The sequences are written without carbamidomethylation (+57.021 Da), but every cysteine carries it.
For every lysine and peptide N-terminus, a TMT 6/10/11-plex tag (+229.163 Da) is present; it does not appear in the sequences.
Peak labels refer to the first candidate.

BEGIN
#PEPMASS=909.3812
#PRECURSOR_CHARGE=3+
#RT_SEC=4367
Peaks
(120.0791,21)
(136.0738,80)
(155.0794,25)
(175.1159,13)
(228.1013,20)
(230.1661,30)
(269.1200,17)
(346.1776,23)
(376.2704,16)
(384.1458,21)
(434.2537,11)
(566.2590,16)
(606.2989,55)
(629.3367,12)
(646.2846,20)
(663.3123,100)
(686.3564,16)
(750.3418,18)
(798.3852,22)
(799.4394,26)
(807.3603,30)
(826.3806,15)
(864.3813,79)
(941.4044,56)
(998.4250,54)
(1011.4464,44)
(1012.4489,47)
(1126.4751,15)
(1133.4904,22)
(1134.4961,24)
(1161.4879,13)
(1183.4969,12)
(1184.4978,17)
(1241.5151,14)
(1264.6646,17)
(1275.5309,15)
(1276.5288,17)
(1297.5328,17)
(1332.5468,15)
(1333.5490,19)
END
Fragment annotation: 120.0791 imm(F), 136.0738 imm(Y), 155.0794 int GP, 175.1159 y1, 230.1661 cleaved tag, 269.1200 int GGGP, 346.1776 y4, 384.1458 int PGGGN[Deamidated], 434.2537 b2, 566.2590 y6, 606.2989 b4, 646.2846 y7-NH3, 663.3123 y7, 750.3418 y8, 798.3852 a6, 807.3603 y9, 826.3806 b6, 864.3813 y10, 941.4044 b7, 998.4250 b8, 1011.4464 y11, 1012.4489 y11 13C, 1126.4751 y12, 1133.4904 a9, 1134.4961 a9 13C, 1161.4879 b9, 1183.4969 y13, 1184.4978 y13 13C, 1275.5309 b11, 1276.5288 b11 13C, 1297.5328 y15, 1332.5468 b12, 1333.5490 b12 13C
Interpretation: GFGDGYN[Deamidated]GYGGGPGGGN[Deamidated]FGGSPGYGGGR [near certain, 99%]
PTMs: deamidation on N7 and deamidation on N17 | Intensity explained: 89% | Bond coverage: 19 of 27 | Protein match: Heterogeneous nuclear ribonucleoproteins A2/B1 (Hnrnpa2b1, O88569) | Position in protein: 239-266 | Taxon: Mus musculus | Observed mass: 2725.122 Da

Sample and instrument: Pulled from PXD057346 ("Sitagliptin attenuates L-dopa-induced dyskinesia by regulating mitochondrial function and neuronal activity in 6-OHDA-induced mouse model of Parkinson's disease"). The specimen is from Mus musculus. Experimental condition: run type: fraction series; material: striatum; mixed conditions: vehicle + L-dopa and sitagliptin + L-dopa; fraction: fraction 09. Peptides were produced with trypsin as the protease. The spectra come from Orbitrap Exploris 240, and fragmentation was by HCD.